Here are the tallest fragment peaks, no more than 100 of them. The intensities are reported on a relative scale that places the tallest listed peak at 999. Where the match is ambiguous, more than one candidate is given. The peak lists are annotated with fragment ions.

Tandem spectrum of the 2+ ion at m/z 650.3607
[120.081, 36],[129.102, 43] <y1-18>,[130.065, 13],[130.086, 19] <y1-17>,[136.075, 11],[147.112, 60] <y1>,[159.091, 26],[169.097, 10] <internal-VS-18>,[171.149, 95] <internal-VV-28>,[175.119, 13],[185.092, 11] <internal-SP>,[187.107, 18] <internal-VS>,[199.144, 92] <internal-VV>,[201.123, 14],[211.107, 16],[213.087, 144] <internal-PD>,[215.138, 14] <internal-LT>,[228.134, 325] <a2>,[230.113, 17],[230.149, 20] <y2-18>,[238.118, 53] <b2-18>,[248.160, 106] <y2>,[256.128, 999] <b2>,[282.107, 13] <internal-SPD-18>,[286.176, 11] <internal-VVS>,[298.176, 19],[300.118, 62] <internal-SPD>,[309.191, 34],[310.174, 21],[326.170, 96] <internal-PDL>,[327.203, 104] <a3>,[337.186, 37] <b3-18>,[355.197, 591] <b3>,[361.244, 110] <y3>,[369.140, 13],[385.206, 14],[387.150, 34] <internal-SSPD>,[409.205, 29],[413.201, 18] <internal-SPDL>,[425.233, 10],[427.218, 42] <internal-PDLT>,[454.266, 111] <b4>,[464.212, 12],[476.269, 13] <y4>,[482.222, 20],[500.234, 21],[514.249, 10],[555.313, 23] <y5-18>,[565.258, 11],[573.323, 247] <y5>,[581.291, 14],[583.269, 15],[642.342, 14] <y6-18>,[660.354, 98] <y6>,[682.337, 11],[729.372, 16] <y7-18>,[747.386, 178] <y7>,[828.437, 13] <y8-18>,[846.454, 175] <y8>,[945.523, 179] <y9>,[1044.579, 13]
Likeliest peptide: [Formyl]-NLVVVSSPDLTK [strong]
Molecular formula: C57H98N14O20; Matched intensity: 91%; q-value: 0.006; Measured neutral mass: 1298.707 Da; Residues the ladder does not order: N1-L2

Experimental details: The proteins had been digested by trypsin. Instrument = Q Exactive.